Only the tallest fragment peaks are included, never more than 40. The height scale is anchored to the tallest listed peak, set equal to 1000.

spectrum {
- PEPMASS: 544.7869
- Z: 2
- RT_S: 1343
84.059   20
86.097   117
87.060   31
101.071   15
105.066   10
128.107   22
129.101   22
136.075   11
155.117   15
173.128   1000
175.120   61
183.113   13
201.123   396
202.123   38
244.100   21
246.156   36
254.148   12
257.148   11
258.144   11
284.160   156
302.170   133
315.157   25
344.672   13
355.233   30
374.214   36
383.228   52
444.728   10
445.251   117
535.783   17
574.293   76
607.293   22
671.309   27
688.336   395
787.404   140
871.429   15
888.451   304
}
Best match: SITVNEAQAR (high, 99%)
Formula: C44H77N15O17 | Explained intensity: 91% | Bonds covered: 8 of 9
Assigned peaks: y1 at 175.120; y2 at 246.156; y3 at 374.214; y4 at 445.251; y5 at 574.293; y6 at 688.336; y6++ at 344.672; y7 at 787.404; y8 at 888.451; y8++ at 444.728; b2 at 201.123; b3 at 302.170; y6-NH3 at 671.309; y8-NH3 at 871.429; b2-H2O at 183.113; b3-H2O at 284.160; b4-H2O at 383.228; a2 at 173.128; precursor-H2O++ at 535.783; L/I immonium at 86.097; Q immonium at 101.071

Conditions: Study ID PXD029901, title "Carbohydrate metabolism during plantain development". The sample under study is from Musa AAB Group. Sample conditions: material: fruit pulp; extract: phenol extraction, ammonium acetate precipitation, tryptic digest. Digestion of the proteins employed trypsin. MS instrument: Q Exactive.